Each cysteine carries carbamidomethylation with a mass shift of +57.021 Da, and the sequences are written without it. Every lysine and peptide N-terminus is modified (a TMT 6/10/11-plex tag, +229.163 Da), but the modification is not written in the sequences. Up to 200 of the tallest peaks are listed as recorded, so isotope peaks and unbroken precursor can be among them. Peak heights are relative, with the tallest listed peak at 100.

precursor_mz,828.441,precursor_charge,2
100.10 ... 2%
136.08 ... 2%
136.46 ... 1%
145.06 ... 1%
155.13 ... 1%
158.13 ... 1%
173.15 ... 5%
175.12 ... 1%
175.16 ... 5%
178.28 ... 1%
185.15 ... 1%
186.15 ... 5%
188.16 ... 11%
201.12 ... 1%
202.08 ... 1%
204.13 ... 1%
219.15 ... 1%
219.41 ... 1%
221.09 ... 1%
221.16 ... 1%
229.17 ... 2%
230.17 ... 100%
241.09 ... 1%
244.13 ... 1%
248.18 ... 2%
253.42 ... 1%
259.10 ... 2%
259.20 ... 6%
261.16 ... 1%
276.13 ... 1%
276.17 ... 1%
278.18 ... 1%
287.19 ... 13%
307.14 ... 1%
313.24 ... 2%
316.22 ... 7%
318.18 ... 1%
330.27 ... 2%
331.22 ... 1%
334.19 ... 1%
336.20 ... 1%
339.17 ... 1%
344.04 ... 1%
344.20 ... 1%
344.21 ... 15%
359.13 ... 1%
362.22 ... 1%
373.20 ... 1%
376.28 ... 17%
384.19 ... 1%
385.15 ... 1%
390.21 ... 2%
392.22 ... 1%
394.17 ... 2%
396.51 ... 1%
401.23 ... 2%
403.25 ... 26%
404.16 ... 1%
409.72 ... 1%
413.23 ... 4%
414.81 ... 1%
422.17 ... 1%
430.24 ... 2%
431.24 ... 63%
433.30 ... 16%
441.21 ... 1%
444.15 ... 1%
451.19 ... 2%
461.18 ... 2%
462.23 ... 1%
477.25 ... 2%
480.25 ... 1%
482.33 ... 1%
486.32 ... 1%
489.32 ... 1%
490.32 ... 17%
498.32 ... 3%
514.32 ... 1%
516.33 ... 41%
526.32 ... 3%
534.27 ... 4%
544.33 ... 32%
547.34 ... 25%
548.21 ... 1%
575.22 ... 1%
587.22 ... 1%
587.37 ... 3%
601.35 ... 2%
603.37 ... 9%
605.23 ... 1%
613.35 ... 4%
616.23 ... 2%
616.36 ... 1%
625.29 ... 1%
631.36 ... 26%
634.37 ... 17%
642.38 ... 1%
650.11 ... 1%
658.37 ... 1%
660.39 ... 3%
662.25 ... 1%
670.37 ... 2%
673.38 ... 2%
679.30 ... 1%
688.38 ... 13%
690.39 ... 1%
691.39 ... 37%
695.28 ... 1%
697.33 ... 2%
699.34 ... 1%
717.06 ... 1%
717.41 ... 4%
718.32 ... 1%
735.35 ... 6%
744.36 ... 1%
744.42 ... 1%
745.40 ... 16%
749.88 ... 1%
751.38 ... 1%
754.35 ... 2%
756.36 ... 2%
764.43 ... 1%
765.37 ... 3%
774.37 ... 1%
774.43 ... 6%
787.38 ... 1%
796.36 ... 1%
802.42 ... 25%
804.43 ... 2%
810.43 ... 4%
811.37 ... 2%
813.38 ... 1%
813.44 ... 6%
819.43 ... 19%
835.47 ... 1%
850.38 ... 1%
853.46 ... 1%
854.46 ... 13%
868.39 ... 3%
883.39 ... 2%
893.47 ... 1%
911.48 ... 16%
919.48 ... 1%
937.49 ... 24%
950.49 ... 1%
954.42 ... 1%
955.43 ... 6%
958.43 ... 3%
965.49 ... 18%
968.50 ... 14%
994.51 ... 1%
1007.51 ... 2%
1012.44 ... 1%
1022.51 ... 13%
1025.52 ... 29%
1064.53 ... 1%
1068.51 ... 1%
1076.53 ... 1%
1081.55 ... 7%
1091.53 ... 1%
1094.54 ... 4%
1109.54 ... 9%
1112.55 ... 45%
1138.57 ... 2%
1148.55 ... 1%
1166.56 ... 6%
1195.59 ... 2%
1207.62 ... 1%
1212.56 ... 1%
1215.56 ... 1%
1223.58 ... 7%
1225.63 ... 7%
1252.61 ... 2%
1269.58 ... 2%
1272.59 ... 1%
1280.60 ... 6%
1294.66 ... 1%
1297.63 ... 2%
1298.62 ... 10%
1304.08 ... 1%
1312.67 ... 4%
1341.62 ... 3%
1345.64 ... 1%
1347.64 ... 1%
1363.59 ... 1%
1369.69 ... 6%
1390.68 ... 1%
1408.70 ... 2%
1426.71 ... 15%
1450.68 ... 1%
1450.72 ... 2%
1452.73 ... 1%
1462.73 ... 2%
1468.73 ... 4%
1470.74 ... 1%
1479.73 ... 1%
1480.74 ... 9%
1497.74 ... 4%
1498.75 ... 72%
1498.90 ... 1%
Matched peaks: 230.17 (cleaved tag), 431.24 (b3), 1112.55 (y11), 516.33 (a4), 691.39 (y6), 544.33 (b4), 1025.52 (y10), 403.25 (a3), 631.36 (b5), 802.42 (b8), 547.34 (y4), 937.49 (a9), 819.43 (precursor-H2O^2+), 965.49 (b9), 376.28 (y1), 634.37 (y5), 490.32 (y3), 745.40 (b7), 911.48 (y8), 433.30 (y2), 344.21 (b2), 968.50 (y9), 688.38 (b6), 287.19 (b1), 1022.51 (b10), 854.46 (y7), 603.37 (a5), 1109.54 (b11), 1225.63 (y12), 1223.58 (b13), 1081.55 (a11), 316.22 (a2), 259.20 (a1), 1369.69 (y14), 1280.60 (b14), 1166.56 (b12), 774.43 (a8), 1094.54 (y11-H2O), 1312.67 (y13), 413.23 (b3-H2O), 717.41 (a7), 613.35 (b5-H2O), 526.32 (b4-H2O), 660.39 (a6), 673.38 (y6-H2O), 670.37 (b6-H2O), 259.10 (internal SGGG), 136.08 (imm(Y)), 1007.51 (y10-H2O), 1252.61 (a14), 1195.59 (a13), 1138.57 (a12), 1091.53 (b11-H2O), 616.36 (y5-H2O), 994.51 (a10), 1294.66 (y13-H2O), 1148.55 (b12-H2O), 1207.62 (y12-H2O), 950.49 (y9-H2O), 201.12 (internal SI), 221.09 (internal GY), 893.47 (y8-H2O), 202.08 (internal SGG), 145.06 (internal GS)
First choice: GGSISGGGYGSGGGK [99%]
Mods: only the fixed ones; Formula: C64[13C]8H116N18[15N]2O24; Monoisotopic mass: 1654.8680 Da; Matched intensity: 73%; Bond coverage: 14 of 14; Species: Homo sapiens; Observed mass: 1654.867 Da; Residues the ladder does not order: none

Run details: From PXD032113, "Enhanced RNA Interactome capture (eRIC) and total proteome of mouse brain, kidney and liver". Organism(s): Mus musculus. The digest was prepared with trypsin. Data were collected on Orbitrap Fusion Lumos.